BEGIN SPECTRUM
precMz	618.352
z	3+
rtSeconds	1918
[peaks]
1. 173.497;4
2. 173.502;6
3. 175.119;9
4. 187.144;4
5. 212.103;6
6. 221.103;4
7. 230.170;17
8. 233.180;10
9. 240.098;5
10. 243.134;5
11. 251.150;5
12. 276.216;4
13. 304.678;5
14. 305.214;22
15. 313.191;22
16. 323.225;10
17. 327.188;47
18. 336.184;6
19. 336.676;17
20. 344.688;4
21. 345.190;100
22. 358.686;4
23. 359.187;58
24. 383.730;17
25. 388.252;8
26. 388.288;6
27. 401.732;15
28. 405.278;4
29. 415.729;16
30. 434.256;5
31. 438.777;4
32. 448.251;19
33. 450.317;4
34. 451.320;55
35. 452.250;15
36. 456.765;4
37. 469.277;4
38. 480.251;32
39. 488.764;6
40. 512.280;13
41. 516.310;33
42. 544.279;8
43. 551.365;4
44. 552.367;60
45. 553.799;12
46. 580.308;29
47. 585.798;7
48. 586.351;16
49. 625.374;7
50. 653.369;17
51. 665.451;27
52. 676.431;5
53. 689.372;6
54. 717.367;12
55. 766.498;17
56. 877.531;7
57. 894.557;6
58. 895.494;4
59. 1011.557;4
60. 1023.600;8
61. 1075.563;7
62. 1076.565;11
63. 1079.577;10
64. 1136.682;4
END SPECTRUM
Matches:
- (+304.21)-M(+15.99)QHLEQTLTK(+304.21) | 0.99
Elemental formula: C68[13C]14H139N17[15N]4O24S; Explained intensity: 50%; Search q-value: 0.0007
Interpreted peaks:
552.367 → y2
359.187 → b3^2+
451.320 → y1
516.310 → b2-CH4SO
480.251 → b5^2+
580.308 → b2
665.451 → y3
305.214 → whole tag
766.498 → y4
653.369 → b3-CH4SO
415.729 → b4^2+
452.250 → b1
717.367 → b3
1023.600 → y6
544.279 → b6^2+
585.798 → b7-H2O^2+
877.531 → y5-NH3
894.557 → y5
689.372 → a3
251.150 → HL internal
243.134 → LE internal
895.494 → b5-CH4SO
438.777 → y5-H2O^2+
1136.682 → y7

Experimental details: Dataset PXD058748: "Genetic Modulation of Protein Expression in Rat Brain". Derived from Rattus norvegicus. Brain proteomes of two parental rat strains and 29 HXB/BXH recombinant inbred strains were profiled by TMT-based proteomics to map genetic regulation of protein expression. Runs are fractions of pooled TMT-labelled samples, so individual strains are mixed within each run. Sample details: material: whole brain. The proteins were cleaved with trypsin. The measurements used Orbitrap Fusion as the mass spectrometer and HCD for fragmentation.